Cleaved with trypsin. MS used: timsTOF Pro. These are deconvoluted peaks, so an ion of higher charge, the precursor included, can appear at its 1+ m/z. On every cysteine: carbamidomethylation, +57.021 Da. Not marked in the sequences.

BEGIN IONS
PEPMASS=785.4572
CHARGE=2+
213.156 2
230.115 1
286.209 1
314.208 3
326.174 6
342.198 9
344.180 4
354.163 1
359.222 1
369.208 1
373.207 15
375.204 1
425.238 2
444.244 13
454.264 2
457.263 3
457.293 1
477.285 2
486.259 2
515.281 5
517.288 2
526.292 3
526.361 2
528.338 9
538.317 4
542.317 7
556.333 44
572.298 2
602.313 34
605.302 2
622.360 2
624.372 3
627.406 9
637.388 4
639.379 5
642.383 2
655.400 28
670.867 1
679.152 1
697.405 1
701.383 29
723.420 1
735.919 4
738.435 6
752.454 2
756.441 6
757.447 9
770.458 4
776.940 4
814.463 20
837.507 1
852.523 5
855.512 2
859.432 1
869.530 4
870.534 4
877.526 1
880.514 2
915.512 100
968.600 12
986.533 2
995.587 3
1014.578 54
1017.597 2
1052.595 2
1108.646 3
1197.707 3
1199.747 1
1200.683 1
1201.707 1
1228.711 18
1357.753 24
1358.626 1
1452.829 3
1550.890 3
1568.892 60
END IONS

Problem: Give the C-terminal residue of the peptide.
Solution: Lysine, written K.

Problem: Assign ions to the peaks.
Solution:
y3	373.207
y4	444.244
y5	515.281
y6	602.313
y7	701.383
y8	814.463
y9	915.512
y10	1014.578
y11	1228.711
y12	1357.753
y13++	735.919
b2	213.156
b3	342.198
b4	556.333
b5	655.400
b6	756.441
b7	869.530
b8	968.600
b11	1197.707
y12-NH3++	670.867
y13-H2O	1452.829
b4-H2O	538.317
b5-H2O	637.388
b6-H2O	738.435
a3	314.208
a4	528.338
a5	627.406
p-NH3++	776.940
int. EK[hydroxyisobutyryl]	344.180
int. LEK[hydroxyisobutyryl]	457.263
b7 13C	870.534

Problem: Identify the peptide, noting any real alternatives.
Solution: VLEK[hydroxyisobutyryl]VTLVSAAPEK, probability 0.90